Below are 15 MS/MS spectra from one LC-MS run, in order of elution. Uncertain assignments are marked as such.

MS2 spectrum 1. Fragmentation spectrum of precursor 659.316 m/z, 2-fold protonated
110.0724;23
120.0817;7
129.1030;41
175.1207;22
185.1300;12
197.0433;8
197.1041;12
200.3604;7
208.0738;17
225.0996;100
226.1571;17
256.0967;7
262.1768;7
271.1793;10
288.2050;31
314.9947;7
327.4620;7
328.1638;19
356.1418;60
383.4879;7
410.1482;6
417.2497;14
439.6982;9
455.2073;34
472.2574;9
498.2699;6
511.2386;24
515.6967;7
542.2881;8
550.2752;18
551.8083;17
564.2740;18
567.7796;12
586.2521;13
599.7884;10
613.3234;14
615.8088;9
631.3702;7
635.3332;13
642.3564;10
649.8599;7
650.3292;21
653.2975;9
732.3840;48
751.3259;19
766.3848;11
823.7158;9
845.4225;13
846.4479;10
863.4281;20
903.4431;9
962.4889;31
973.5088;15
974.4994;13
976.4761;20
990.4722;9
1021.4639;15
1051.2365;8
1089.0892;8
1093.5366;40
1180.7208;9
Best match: SHMVMPHGIHAT
Probability correct: 0.99
Alternatives: none found
Formula: C56H88N18O15S2; Specificity: one end was not made by the enzyme
Assigned peaks:
b2: 225.10
b3: 356.14
y7: 732.38
y10: 1093.54
b4: 455.21
y9: 962.49
H immonium: 110.07
y8: 863.43
y3: 328.16
b10 2+: 564.27
int(PHGIHA): 613.32
b5: 586.25
y8-H2O: 845.42
y6: 635.33
a2: 197.10
b11 2+: 599.79
b9: 990.47
int(PHGIH): 542.29
y5: 498.27

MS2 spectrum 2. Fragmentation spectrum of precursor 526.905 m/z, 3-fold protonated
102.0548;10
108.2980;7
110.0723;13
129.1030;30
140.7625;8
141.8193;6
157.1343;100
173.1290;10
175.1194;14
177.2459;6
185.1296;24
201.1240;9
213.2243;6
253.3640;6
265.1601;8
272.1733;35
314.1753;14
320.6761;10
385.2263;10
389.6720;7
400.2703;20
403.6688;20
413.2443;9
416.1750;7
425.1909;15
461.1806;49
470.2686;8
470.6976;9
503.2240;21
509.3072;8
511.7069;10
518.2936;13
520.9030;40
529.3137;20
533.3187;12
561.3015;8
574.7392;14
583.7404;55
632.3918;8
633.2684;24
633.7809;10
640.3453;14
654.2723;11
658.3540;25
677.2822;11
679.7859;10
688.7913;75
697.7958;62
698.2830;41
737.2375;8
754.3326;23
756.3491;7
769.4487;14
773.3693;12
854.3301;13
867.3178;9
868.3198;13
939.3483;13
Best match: AIEVPEEDEEKPR + a calcium ion in place of two protons (+37.947 Da) (site open)
Probability correct: 0.90
Alternatives: none found
Assigned peaks:
a2: 157.13
y11-H2O 2+: 688.79
y11 2+: 697.80
y9 2+: 583.74
prec-H2O 3+: 520.90
y2: 272.17
y5: 658.35
y10 2+: 633.27
b2: 185.13
y12 2+: 754.33
y12 3+: 503.22
y3: 400.27
y4: 529.31
y1: 175.12
b3: 314.18
y5-H2O: 640.35
y9-H2O 2+: 574.74
y6: 773.37
b11 2+: 654.27
b6: 677.28
E immonium: 102.05
y5-H2O 2+: 320.68
b4: 413.24
y4 2+: 265.16
y6-NH3: 756.35

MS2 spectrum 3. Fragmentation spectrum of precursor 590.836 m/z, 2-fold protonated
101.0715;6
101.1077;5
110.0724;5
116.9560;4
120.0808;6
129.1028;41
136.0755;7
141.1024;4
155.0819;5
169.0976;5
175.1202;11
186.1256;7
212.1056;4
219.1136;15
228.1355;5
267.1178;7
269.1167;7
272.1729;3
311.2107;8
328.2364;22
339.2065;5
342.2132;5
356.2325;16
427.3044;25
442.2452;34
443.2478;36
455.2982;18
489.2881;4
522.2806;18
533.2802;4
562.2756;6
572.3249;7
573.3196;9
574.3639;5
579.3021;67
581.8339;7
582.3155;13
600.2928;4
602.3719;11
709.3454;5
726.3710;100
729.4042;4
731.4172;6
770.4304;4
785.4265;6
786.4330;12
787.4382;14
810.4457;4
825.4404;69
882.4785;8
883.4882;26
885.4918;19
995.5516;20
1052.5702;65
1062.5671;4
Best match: KGGIVFGPH[Oxidation]PR
Probability correct: 0.45
Alternatives: KGGIVFGP[Oxidation]HPR (prob. 0.25); something else (prob. 0.30)
Assigned peaks, taking the likeliest candidate:
y6: 726.37
y7: 825.44
y5: 579.30
y10: 1052.57
a5: 427.30
a4: 328.24
y9: 995.55
y4: 522.28
b5: 455.30
b4: 356.23
b6: 602.37
y1: 175.12
prec-H2O 2+: 581.83
b2: 186.13
F immonium: 120.08
y5-NH3: 562.28
a1: 101.11
H immonium: 110.07
int(GGI): 228.14
int(GP): 155.08
b4-NH3: 339.21
y6-NH3: 709.35
b2-NH3: 169.10
y2: 272.17

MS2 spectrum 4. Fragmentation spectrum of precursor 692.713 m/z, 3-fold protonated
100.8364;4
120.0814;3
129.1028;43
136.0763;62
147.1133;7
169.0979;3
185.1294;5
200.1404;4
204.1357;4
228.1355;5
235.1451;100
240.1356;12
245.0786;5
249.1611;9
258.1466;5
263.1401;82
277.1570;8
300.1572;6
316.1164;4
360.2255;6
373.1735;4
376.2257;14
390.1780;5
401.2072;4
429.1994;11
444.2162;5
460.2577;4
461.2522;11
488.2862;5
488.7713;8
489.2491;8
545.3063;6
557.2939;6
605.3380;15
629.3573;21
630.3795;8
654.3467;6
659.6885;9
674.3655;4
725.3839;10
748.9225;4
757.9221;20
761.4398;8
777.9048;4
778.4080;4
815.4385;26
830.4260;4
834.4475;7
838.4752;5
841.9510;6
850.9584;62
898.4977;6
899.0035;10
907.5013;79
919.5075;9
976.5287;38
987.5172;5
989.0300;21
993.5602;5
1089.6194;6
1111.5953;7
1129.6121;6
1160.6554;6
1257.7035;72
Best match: VYLVDEKS[Dehydrated]AIGGTMVRLDK
Probability correct: 0.35
Alternatives: VYLVD[Dehydrated]EKSAIGGTMVRLDK (prob. 0.30); VYLVDE[Dehydrated]KSAIGGTMVRLDK (prob. 0.25)
Assigned peaks, taking the likeliest candidate:
a2: 235.15
b2: 263.14
y17 2+: 907.50
Y immonium: 136.08
y16 2+: 850.96
y1-H2O: 129.10
y9: 976.53
y18 2+: 989.03
y17 3+: 605.34
b3: 376.23
int(EK-H2O): 240.14
b17-H2O 2+: 899.00
int(YL-CO): 249.16
y18 3+: 659.69
y8: 919.51
int(YL): 277.16
y6: 761.44
y9 2+: 488.77
y1: 147.11
y10: 1089.62
y10 2+: 545.31
y17-H2O 2+: 898.50
y16-H2O 2+: 841.95
y11: 1160.66
b9: 987.52
int(DE): 245.08
int(AI): 185.13
int(IGG): 228.14
int(EK): 258.15
y8 2+: 460.26
b7-NH3: 830.43
int(DEK): 373.17

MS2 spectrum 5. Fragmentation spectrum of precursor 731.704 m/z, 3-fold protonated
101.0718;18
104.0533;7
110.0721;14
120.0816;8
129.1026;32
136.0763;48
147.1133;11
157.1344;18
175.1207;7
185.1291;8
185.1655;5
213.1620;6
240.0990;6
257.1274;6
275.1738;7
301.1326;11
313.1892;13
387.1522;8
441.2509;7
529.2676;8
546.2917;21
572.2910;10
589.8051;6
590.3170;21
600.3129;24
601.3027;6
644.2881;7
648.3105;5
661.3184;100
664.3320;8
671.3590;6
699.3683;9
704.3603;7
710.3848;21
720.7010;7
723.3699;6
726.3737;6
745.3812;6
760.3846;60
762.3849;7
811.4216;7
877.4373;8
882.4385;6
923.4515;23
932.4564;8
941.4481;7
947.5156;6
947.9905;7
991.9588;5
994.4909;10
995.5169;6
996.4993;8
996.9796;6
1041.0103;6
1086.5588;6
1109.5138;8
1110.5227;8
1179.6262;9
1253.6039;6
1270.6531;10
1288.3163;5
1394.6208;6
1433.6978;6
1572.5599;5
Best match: LAQQMVKDGLDAYVN[Deamidated]GDVQK
Probability correct: 0.98
Alternatives: none found
Formula: C94H153N25O33S
Assigned peaks:
y6: 661.32
y7: 760.38
Y immonium: 136.08
y1-H2O: 129.10
b11 2+: 600.31
y8: 923.45
y5: 546.29
Q immonium: 101.07
a2: 157.13
b3: 313.19
y1: 147.11
b5: 572.29
b12: 1270.65
y9: 994.49
b2: 185.13
int(VN[Deamidated]GD): 387.15
y5-NH3: 529.27
y17-NH3 2+: 932.46
y10 iso1: 1110.52
y10: 1109.51
y2: 275.17
y6-NH3: 644.29
M immonium: 104.05
y15 2+: 811.42
b4: 441.25
b13: 1433.70
b6: 671.36
int(QQ): 257.13

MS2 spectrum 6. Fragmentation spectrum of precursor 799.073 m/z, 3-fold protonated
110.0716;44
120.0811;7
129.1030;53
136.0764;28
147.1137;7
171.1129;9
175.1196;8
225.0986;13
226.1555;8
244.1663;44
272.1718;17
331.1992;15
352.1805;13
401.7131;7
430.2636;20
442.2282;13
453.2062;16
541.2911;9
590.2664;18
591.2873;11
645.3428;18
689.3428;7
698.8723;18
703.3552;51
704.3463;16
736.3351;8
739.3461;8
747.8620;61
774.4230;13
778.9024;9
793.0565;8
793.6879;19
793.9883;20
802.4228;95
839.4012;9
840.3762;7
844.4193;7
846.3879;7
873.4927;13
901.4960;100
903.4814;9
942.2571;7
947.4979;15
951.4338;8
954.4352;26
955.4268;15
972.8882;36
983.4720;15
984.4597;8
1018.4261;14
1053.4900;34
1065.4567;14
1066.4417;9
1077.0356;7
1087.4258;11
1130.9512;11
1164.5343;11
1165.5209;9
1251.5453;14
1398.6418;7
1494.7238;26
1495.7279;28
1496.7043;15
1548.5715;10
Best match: HGH[Oxidation]EILVVPTDKVDYMDVSPK
Probability correct: 0.35
Alternatives: H[Oxidation]GHEILVVPTDKVDYMDVSPK (prob. 0.35); something else (prob. 0.30)
Assigned peaks, taking the likeliest candidate:
b8: 901.50
b7: 802.42
y13 2+: 747.86
y1-H2O: 129.10
b6: 703.36
H immonium: 110.07
y2: 244.17
y9: 1053.49
Y immonium: 136.08
y13 iso1: 1495.73
y8: 954.44
y13: 1494.72
y4: 430.26
b5: 590.27
b17 2+: 983.47
y3: 331.20
a8: 873.49
b6 2+: 352.18
int(PTDK): 442.23
a7: 774.42
y10 2+: 591.29
y7: 839.40
b14 2+: 778.90
y16 2+: 903.48
b10-H2O 2+: 541.29
y2-H2O: 226.16
y13-NH3 2+: 739.35
prec-H2O 3+: 793.06
y1: 147.11
b7 2+: 401.71

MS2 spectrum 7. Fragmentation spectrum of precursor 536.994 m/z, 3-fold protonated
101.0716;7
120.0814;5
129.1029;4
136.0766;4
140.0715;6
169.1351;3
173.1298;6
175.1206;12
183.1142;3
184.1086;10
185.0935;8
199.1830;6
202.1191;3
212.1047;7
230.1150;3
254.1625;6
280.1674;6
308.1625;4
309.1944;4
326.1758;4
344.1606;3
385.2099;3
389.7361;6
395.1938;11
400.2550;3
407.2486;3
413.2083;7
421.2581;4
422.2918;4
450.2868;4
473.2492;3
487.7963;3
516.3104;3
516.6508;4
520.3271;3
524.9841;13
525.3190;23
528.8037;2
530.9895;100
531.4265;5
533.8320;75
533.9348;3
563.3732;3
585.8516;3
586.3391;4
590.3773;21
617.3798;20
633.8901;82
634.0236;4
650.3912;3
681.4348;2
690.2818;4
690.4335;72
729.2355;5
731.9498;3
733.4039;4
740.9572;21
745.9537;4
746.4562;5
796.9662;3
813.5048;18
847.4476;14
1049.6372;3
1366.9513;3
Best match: unassigned

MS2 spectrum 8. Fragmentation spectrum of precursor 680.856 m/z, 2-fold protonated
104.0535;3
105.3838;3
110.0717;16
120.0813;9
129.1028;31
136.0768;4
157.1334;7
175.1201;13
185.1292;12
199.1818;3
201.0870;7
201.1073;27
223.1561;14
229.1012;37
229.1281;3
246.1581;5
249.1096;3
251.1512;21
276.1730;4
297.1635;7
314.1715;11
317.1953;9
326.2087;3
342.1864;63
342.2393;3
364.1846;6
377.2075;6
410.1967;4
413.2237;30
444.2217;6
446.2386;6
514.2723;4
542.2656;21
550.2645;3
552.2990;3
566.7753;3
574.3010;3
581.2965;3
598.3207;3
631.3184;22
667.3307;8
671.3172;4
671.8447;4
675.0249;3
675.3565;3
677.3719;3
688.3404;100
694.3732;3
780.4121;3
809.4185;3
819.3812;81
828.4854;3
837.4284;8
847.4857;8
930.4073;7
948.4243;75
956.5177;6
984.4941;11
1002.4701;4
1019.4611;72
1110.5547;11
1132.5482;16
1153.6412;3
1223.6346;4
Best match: HLMGIDLGFKTE
Probability correct: 0.90
Alternatives: none found
Formula: C61H97N15O18S; Specificity: one end was not made by the enzyme
Assigned peaks:
b2: 251.15
H immonium: 110.07
a2: 223.16
y10: 1110.55
b9: 984.49
F immonium: 120.08
b6: 667.33
b8: 837.43
b3-H2O: 364.18
y3: 377.21
prec-H2O 2+: 671.84
y11: 1223.63
y5: 581.30
y2: 249.11
b11-H2O 2+: 598.32
b7: 780.41
b5: 552.30
y7: 809.42
y6: 694.37
M immonium: 104.05

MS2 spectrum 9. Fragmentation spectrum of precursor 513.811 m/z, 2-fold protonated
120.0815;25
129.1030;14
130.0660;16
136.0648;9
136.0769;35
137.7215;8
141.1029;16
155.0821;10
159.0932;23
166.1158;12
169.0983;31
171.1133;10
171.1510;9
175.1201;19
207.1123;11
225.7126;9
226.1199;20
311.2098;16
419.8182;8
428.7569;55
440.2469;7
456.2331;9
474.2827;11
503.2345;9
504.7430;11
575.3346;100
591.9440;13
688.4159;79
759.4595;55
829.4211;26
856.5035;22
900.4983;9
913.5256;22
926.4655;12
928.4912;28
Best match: LGPAITIWR
Probability correct: 0.99
Alternatives: none found
Formula: C49H79N13O11; Specificity: one end was not made by the enzyme
Assigned peaks:
y4: 575.33
y5: 688.42
y7 2+: 428.76
y6: 759.46
int(PA): 169.10
W immonium: 159.09
y8: 913.53
y7: 856.50
int(GPA): 226.12
y1: 175.12
int(PA-CO): 141.10
y3: 474.28
b2: 171.11
int(GP): 155.08

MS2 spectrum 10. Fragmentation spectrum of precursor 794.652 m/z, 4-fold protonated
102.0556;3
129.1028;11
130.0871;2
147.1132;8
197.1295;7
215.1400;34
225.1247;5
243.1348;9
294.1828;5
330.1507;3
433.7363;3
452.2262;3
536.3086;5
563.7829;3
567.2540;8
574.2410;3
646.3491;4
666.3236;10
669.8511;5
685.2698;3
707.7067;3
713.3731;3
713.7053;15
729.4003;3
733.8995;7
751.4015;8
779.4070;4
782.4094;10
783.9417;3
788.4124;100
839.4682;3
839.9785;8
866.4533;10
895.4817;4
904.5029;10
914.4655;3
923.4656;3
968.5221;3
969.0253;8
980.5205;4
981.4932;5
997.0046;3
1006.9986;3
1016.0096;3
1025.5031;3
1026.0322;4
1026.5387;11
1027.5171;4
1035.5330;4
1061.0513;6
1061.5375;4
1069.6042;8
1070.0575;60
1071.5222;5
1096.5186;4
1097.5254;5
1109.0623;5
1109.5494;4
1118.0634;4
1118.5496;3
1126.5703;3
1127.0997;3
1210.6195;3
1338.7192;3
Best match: IHM[Oxidation]EEDAGKLIHQGTIATSPYSLVDYNR selected as M+1
Probability correct: 0.45
Alternatives: IHMEEDAGKLIH[Oxidation]QGTIATSPYSLVDYNR selected as M+1 (prob. 0.35); IH[Oxidation]MEEDAGKLIHQGTIATSPYSLVDYNR selected as M+1 (prob. 0.10)
Assigned peaks, taking the likeliest candidate:
y5: 666.32
y4: 567.25
b18 2+: 981.49
y6: 779.41
b19-H2O 2+: 1016.01
y3: 452.23
E immonium: 102.06
y9 2+: 563.78

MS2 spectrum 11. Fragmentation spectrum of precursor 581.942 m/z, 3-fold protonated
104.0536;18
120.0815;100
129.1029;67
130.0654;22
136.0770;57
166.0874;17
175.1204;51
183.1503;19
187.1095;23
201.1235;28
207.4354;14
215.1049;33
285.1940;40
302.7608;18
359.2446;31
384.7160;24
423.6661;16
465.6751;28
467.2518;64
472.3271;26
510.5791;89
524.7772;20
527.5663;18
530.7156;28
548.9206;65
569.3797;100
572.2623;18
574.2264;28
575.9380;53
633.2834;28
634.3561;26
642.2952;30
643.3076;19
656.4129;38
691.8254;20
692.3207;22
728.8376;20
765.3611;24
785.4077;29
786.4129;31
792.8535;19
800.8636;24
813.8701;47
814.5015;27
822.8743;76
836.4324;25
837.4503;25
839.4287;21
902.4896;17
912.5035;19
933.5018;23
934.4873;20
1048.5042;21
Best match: VDFVMGQDGTSPLAIR and a calcium ion in place of two protons (+37.947 Da), position not fixed by the fragments
Probability correct: 0.90
Alternatives: none found
Assigned peaks:
F immonium: 120.08
y5: 569.38
y14 3+: 510.58
y15 2+: 822.87
y15 3+: 548.92
prec-H2O 3+: 575.94
y1: 175.12
y15-H2O 2+: 813.87
y5 2+: 285.19
y6: 656.41
b2: 215.10
y3: 359.24
y12 2+: 642.30
y12-H2O 2+: 633.28
y4: 472.33
y14 2+: 765.36
a2: 187.11
y13 2+ iso1: 692.32
y13 2+: 691.83
M immonium: 104.05

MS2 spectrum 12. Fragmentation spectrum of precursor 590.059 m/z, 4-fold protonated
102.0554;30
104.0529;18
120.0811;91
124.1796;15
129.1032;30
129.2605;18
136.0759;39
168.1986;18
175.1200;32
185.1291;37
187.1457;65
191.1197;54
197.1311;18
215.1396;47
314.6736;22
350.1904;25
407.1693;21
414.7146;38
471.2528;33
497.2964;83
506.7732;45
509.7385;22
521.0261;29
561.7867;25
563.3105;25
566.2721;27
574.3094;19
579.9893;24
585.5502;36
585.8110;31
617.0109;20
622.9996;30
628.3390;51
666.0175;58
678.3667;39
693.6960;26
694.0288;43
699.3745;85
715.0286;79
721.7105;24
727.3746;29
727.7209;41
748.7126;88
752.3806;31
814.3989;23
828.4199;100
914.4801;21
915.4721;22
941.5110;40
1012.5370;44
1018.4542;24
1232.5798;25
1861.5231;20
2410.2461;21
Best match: unknown

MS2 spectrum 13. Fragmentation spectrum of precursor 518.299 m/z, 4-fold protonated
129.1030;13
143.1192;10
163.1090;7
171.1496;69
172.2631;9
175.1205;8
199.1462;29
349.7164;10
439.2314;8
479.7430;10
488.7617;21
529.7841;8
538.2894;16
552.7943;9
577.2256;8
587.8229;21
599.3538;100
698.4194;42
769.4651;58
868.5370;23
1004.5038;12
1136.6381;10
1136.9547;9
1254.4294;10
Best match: VVSDKMDKTVVVAVET[Dehydrated]LVR
Probability correct: 0.25
Alternatives: VVSDKMDKTVVVAVE[Dehydrated]TLVR (prob. 0.15); something else (prob. 0.60)
Assigned peaks, taking the likeliest candidate:
y5: 599.35
a2: 171.15
y7: 769.47
y6: 698.42
b2: 199.15
y8: 868.54
b9: 1004.50
y6 2+: 349.72
y1: 175.12

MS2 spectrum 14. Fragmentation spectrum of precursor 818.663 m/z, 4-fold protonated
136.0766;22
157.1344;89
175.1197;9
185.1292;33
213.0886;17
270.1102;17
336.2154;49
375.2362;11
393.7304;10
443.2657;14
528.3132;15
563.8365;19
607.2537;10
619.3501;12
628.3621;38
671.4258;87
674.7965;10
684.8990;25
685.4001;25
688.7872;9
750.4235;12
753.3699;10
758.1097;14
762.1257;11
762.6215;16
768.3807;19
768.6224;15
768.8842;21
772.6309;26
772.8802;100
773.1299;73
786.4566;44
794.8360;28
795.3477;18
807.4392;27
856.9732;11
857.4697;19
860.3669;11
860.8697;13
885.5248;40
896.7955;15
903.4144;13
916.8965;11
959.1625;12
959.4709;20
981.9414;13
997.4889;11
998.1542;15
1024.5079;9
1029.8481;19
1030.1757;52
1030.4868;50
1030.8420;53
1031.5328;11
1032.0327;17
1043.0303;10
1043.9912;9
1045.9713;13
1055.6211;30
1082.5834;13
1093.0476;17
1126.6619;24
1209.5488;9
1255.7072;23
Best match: ALPDGMGFNALTGEYVNMIEAGIVDPAKVTR and a sodium ion in place of a proton (+21.982 Da), position not fixed by the fragments
Probability correct: 0.90
Alternatives: none found
Assigned peaks:
a2: 157.13
y6: 671.43
y29 3+ iso1: 1030.18
y6 2+: 336.22
y7: 786.46
y8: 885.52
y12 2+: 628.36
b2: 185.13
y10: 1055.62
y15 2+: 807.44
y29 4+: 772.63
y13 2+ iso1: 685.40
y13 2+: 684.90
y11: 1126.66
y12: 1255.71
Y immonium: 136.08
y29 3+: 1029.85
y11 2+: 563.84
y16 2+ iso1: 857.47
y19 2+ iso1: 1032.03
int(DP): 213.09
y10 2+: 528.31
y8 2+: 443.27
y14 2+: 750.42
y12-H2O 2+: 619.35
y3: 375.24
y28 3+: 997.49
y19 2+: 1031.53
y16 2+: 856.97
b6: 607.25
y7 2+: 393.73
y1: 175.12

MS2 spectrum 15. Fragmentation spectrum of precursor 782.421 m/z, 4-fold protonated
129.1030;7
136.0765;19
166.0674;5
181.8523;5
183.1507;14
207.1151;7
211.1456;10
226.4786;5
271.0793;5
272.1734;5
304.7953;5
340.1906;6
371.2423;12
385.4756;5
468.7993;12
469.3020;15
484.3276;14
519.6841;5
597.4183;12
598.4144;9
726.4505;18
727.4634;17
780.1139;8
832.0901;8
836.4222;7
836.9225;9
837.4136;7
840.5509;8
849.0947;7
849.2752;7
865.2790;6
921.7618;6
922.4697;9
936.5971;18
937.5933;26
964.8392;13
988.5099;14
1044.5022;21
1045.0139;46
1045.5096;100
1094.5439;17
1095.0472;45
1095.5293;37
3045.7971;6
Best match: GAERVDDDAVLMREVLGM[Oxidation]DVPLELIVPR selected as M+3
Probability correct: 0.35
Alternatives: GAERVDDDAVLM[Oxidation]REVLGMDVPLELIVPR selected as M+3 (prob. 0.25); something else (prob. 0.40)
Assigned peaks, taking the likeliest candidate:
b19 2+ iso1: 1045.51
b19 2+: 1045.01
b20 2+ iso1: 1095.05
y8 iso1: 937.59
y8: 936.60
y6: 726.45
b20 2+: 1094.54
y8 2+ iso1: 469.30
y4: 484.33
y3: 371.24
y8 2+: 468.80
y5: 597.42
y2: 272.17

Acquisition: Material from Desulfofundulus sp. TPOSR was analysed. The peptides result from digestion with trypsin. Note that the data were acquired on Orbitrap Exploris 480 with HCD fragmentation.